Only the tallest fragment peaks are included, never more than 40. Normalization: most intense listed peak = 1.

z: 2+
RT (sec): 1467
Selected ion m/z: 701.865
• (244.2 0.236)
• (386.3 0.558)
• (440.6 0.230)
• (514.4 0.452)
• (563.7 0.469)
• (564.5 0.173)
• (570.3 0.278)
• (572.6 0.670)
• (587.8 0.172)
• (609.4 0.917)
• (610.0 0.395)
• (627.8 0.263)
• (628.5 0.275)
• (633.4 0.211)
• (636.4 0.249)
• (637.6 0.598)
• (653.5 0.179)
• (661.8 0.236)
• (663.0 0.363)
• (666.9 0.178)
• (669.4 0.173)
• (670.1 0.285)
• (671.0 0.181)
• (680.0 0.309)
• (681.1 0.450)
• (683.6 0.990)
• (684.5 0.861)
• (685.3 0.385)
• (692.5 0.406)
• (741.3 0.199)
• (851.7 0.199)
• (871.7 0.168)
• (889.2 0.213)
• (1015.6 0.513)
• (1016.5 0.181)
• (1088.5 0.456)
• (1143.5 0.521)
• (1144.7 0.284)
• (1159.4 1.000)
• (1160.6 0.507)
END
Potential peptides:
1. MQQM(+15.99)QLLQAAPK (99%)
Modified residues: oxidation on M4
Explained intensity: 39%
Backbone bonds with an ion: 7 of 11
Protein match: Eukaryotic translation initiation factor 3 subunit A (Tb07.2F2.320, Q57VK2)
Taxon: Trypanosoma brucei
Residues whose order the peaks leave open: M4-L7, P11-K12
Peak identities:
ion	m/z
y2	244.2
y4	386.3
y5	514.4
y10^2	572.6
y11^2	636.4
p-H2O^2	692.5
b7	889.2
y9	1015.6
y9+i	1016.5
b9	1088.5
y10	1143.5
b10	1159.4
b10+i	1160.6

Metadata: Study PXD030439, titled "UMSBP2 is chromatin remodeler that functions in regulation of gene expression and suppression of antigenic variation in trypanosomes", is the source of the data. Species of origin: Trypanosoma brucei. The sample: material: cell lysate; treatment: affinity pull-down with TbUMSBP2 bait; extract: high-salt eluate, SDS-PAGE gel band, tryptic digest. Digestion of the proteins employed trypsin. The instrument in this experiment was LTQ Orbitrap; ions were fragmented by CID. Low-resolution MS/MS; allow 0.5 m/z on fragment masses.